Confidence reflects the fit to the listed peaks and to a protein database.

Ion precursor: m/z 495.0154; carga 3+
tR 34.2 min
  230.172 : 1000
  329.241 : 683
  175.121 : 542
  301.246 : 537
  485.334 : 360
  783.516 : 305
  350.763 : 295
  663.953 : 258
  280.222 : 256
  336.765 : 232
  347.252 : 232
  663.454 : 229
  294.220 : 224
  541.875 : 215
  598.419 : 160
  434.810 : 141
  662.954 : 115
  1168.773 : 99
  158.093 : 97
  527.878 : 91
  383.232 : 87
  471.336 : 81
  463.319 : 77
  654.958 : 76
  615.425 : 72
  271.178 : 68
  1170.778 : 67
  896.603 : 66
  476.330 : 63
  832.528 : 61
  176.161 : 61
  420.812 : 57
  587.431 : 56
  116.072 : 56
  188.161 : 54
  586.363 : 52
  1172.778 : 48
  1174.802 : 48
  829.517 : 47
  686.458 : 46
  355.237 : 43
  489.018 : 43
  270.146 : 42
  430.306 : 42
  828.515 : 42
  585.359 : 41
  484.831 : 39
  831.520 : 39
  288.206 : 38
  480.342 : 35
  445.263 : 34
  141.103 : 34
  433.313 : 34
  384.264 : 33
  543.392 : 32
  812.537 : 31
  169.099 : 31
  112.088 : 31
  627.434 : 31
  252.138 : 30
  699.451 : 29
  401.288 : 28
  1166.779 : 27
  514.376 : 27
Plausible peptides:
* [TMT6plex]-K[TMT6plex]LPATIILR: 99%
Theoretical neutral mass: 1482.0063 Da
Backbone bonds with an ion: 8 of 8
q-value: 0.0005
Measured neutral mass: 1482.024 Da
Annotated peaks: 112.088 [immonium R-NH3], 158.093 [y1-NH3], 175.121 [y1], 230.172 [tag ion], 252.138 [PAT-H2O internal], 270.146 [PAT internal], 271.178 [y2-NH3], 288.206 [y2], 294.220 [b1^2+], 350.763 [b2^2+], 383.232 [LPAT internal], 384.264 [y3-NH3], 401.288 [y3], 434.810 [b4^2+], 476.330 [b5-H2O^2+], 485.334 [b5^2+], 514.376 [y4], 541.875 [b6^2+], 587.431 [b1], 598.419 [b7^2+], 615.425 [y5], 654.958 [b8^2+], 686.458 [y6], 783.516 [y7], 896.603 [y8]

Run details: Digestion enzyme: trypsin. The peptide ions were fragmented by HCD.